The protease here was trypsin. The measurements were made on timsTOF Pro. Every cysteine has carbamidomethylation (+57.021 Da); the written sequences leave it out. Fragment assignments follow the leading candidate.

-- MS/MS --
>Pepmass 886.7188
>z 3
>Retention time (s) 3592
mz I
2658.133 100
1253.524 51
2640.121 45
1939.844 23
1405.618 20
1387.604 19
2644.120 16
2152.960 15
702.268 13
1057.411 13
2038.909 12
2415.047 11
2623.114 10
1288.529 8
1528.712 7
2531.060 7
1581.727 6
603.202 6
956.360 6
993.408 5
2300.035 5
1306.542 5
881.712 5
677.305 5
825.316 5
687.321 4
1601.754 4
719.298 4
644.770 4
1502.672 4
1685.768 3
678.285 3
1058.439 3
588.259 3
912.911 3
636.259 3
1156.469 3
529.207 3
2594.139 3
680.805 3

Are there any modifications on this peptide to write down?
Yes, record oxidation on M17.

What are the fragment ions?
529.207: y8++, 603.202: b5-NH3, 644.770: b11-H2O++, 678.285: y5, 702.268: b6-NH3, 719.298: b6, 825.316: y6, 912.911: y15++, 956.360: y7, 993.408: y8-CH4SO, 1057.411: y8, 1156.469: y9, 1253.524: y10, 1288.529: b11-H2O, 1306.542: b11, 1387.604: b12-H2O, 1405.618: b12, 1502.672: b13, 1581.727: y13, 1601.754: b14, 1685.768: b15-NH3, 1939.844: y16, 2038.909: y17, 2152.960: y18, 2300.035: y19, 2415.047: y20, 2658.133: precursor

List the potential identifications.
QDDFNVDENTKVPVTMM[+15.9949]NMEER
Estimated probability: 0.90

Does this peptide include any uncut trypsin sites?
1 found, after K11.

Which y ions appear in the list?
y5, y6, y7, y8, y9, y10, y13, y15, y16, y17, y18, y19 and y20.